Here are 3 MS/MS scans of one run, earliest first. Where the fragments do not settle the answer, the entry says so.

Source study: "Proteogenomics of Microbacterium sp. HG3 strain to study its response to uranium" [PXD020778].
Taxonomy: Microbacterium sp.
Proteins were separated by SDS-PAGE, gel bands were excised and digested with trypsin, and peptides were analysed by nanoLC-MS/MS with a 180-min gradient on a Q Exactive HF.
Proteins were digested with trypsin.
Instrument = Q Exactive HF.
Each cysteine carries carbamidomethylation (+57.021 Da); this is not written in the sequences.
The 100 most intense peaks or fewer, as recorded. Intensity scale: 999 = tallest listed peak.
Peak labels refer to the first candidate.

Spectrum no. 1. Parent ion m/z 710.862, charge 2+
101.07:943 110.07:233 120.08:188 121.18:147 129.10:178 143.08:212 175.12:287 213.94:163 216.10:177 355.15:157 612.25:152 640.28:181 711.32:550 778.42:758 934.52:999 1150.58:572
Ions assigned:
y(1) 175.12
y(7) 778.42
y(9) 934.52
y(11) 1150.58
b(2) 143.08
int. QS 216.10
Q immonium 101.07
F immonium 120.08
Plausible peptides: {"AAQSEGVSFALNAR": "90%"}
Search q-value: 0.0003

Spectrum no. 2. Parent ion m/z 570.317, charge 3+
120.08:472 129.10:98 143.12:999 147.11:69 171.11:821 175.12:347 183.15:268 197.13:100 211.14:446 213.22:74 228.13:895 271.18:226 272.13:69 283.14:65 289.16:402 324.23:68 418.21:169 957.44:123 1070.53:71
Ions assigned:
y(1) 175.12
y(2) 289.16
y(3) 418.21
b(2) 171.11
b(3) 228.13
y(2)-17 272.13
y(8)-17 957.44
y(9)-17 1070.53
a(2) 143.12
int. PL-28 183.15
int. PL 211.14
int. PLL 324.23
Plausible peptides: {"VAGAPLLIGLDRDENR": "90%"}
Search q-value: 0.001

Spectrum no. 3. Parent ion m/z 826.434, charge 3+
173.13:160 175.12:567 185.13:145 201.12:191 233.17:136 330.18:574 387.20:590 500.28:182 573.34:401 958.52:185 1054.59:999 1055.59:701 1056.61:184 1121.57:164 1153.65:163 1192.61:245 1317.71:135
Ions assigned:
y(1) 175.12
y(5) 573.34
y(10) 1054.59
y(11) 1153.65
b(2) 201.12
b(3)-18 330.18
b(5)-18 500.28
a(2) 173.13
y(10) iso1 1055.59
Plausible peptides: {"LSFLGAGTYNHYVPAVVDEVIGR": "60%", "something else": "40%"}